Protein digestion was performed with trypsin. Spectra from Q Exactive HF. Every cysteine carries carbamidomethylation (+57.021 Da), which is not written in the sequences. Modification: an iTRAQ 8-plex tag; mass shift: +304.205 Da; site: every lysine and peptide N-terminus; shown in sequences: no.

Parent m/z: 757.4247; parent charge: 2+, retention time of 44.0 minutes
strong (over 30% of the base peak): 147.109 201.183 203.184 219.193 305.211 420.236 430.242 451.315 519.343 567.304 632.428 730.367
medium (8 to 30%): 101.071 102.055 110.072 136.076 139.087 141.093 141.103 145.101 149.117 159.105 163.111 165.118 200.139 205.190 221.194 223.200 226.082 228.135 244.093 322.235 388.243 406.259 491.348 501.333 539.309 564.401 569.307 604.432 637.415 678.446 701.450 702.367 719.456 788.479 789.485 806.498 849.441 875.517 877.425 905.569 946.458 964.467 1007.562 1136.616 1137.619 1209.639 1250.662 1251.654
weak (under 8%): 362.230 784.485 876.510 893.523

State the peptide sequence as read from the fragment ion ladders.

The precursor is at m/z 757.4247, its charge is 2+, and its neutral mass is 1512.835 Da.

y ions: C-terminus first, starting mass water plus a proton (19.018):
y1 451.315: +432.297 = K(+304.21)
y3 637.415: +186.100 = a gap that could be S + V
y4 784.485: +147.070 = F
MH+ - last y ion: 729.36 = an unread stretch

b series read N-terminus first; origin at a proton (1.007):
b1 420.236: +419.229 = D with the terminal +304.21
b2 567.304: +147.068 = F
b3 730.367: +163.063 = Y
b4 877.425: +147.058 = F
b5 964.467: +87.042 = S
From the last b ion to the whole peptide (MH+, less water): 531.36 = a gap that could be K(+304.21) + V

Given the precursor mass, the b ion at 964.467 and the y ion at 451.315 break bonds that are 99.07 apart: V

The match is the peptide DFYFSVK. Its calculated mass is 1512.844 Da.

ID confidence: 99%
Peak labels: {"136.076": "Imm-Y", "305.211": "tag ion", "420.236": "b1", "451.315": "y1", "539.309": "a2", "567.304": "b2", "637.415": "y3", "702.367": "a3", "730.367": "b3", "784.485": "y4", "849.441": "a4", "877.425": "b4", "946.458": "b5-H2O", "964.467": "b5"}
Likely also present: TLISSSNENLVQNLK (3+, m/z 756.77): b2 519.343, y2 564.401, b3 632.428, b4 719.456, y4 806.498, b6 893.523, y5 905.569, b7 1007.562